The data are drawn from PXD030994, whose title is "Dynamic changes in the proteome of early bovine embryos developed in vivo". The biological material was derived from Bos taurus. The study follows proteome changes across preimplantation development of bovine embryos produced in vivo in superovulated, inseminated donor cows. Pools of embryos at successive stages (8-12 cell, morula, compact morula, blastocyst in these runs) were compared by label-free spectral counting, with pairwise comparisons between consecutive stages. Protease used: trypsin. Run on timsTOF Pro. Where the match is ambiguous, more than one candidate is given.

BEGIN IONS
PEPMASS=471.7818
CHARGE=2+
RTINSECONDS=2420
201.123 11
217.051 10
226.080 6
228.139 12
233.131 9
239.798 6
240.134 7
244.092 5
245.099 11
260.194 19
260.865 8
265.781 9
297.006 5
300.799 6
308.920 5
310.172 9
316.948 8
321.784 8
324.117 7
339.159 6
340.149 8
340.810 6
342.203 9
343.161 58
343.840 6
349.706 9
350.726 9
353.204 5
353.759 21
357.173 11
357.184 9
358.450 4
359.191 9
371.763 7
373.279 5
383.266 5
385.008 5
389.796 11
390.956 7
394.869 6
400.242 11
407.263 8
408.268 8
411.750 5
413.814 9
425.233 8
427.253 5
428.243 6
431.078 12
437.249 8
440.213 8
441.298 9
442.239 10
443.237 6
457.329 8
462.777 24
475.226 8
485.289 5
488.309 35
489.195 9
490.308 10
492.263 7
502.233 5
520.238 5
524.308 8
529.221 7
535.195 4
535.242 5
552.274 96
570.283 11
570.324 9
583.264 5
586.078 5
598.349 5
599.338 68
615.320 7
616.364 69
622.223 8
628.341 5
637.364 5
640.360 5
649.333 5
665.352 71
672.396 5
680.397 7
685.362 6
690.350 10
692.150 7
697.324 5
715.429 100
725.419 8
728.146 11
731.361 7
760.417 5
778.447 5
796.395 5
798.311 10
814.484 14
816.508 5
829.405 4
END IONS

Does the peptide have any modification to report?
No reportable modification.

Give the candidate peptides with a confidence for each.
1) QVVQDLLK 99%

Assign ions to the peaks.
int. QD	244.092
y2	260.194
b3-NH3	310.172
int. DLL	342.203
int. VQD	343.161
y6-NH3²⁺	349.706
int. QDL	357.173
y3	373.279
b4-H2O	437.249
precursor-H2O²⁺	462.777
y4	488.309
b5-H2O	552.274
b5	570.283
y5-H2O	598.349
y5-NH3	599.338
y5	616.364
b6-H2O	665.352
y6	715.429
b7-H2O	778.447
y7	814.484